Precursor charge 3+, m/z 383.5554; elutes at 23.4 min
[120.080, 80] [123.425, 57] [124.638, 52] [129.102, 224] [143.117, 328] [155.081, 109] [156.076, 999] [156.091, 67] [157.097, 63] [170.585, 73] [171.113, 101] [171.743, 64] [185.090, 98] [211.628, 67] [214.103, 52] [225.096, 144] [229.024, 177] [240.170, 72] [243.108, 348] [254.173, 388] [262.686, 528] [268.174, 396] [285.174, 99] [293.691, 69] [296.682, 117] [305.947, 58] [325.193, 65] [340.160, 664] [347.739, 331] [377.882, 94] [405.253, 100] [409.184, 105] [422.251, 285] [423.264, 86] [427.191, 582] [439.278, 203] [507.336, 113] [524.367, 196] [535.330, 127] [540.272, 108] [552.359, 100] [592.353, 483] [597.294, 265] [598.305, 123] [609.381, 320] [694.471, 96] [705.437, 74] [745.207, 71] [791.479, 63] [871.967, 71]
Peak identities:
internal GI-CO: 143.117
internal PG: 155.081
y1: 156.076
internal SP-CO: 157.097
y3++: 170.585
internal GI: 171.113
internal SP: 185.090
b4-NH3++: 211.628
y4++: 214.103
y2-H2O: 225.096
y2: 243.108
b2-NH3: 268.174
b6-NH3++: 296.682
y3: 340.160
precursor-NH3+++: 377.882
b8++: 405.253
y4-H2O: 409.184
b4-NH3: 422.251
y4: 427.191
b4: 439.278
a5: 524.367
b5-NH3: 535.330
y5: 540.272
b5: 552.359
b6-NH3: 592.353
y6: 597.294
b6: 609.381
b7-NH3: 705.437
b8-H2O: 791.479
Leading candidate: KRPGIGLSPSH
Assignment confidence: very high
Modifications: none
Theoretical neutral mass: 1147.6462 Da
Error: -1.6 ppm
Backbone bonds with an ion: 7 of 10
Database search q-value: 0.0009
Observed mass: 1147.644 Da
Termini: one end was not made by the enzyme

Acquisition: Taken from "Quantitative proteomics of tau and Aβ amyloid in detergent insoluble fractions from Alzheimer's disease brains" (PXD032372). Organism of origin: Homo sapiens. 1% sarkosyl extraction of frontal cortex, 100,000g pellet, trypsin or Lys-N digestion, stable isotope labelled standards, label-free LC-MS/MS on Orbitrap. Sample details: material: frontal cortex; clinical group: Alzheimer's disease. Digestion enzyme: Lys-N. Instrument: Orbitrap Eclipse; fragmentation: HCD.